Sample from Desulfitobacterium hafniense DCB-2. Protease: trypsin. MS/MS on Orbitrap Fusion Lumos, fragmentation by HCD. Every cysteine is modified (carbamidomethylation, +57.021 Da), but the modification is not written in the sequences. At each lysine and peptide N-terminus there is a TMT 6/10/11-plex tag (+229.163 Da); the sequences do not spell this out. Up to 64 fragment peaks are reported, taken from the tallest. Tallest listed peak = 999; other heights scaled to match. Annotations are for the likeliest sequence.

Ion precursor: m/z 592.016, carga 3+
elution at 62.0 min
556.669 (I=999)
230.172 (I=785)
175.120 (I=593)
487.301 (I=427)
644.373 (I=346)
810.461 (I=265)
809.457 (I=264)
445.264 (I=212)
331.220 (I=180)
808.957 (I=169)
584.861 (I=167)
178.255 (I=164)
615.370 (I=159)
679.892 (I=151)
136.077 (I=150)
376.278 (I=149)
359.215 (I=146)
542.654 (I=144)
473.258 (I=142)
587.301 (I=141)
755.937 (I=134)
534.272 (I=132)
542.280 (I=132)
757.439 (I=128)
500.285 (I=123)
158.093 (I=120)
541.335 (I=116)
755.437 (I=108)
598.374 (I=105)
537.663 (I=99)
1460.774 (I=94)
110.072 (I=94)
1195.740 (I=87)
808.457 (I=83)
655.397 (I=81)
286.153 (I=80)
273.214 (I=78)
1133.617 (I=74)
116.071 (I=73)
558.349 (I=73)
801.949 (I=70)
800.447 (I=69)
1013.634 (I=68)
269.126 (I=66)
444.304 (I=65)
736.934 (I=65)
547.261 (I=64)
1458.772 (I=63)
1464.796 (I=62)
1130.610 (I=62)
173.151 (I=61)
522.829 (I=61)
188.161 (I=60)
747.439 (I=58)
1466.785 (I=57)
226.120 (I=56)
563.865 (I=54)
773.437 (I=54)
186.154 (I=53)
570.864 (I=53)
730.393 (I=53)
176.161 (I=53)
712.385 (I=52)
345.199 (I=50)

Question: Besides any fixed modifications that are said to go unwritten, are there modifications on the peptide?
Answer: No modifications to list.

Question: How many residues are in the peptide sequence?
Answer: Residue count: 11.

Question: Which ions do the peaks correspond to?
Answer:
m/z 158.093: y1-NH3
m/z 175.120: y1
m/z 230.172: cleaved tag
m/z 286.153: y2-NH3
m/z 331.220: b1
m/z 444.304: b2
m/z 487.301: y4
m/z 522.829: b5 2+
m/z 558.349: b3
m/z 615.370: int(EKQ)
m/z 644.373: b7 2+
m/z 679.892: b8 2+
m/z 730.393: y6

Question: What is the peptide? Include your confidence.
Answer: TLNEKQDALQR
How sure: 99%
Other possibilities: none

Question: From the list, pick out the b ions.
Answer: b1, b2, b3, b5, b7 and b8.

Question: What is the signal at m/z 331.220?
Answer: mz=331.220; ion=b1; description=the first residue (T), charge 1+

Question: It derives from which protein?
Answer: NMT1/THI5 like domain protein (Dhaf_2659, B8FW73), residues 233 to 243.

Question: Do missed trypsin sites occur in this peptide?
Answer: 1 missed: after K5.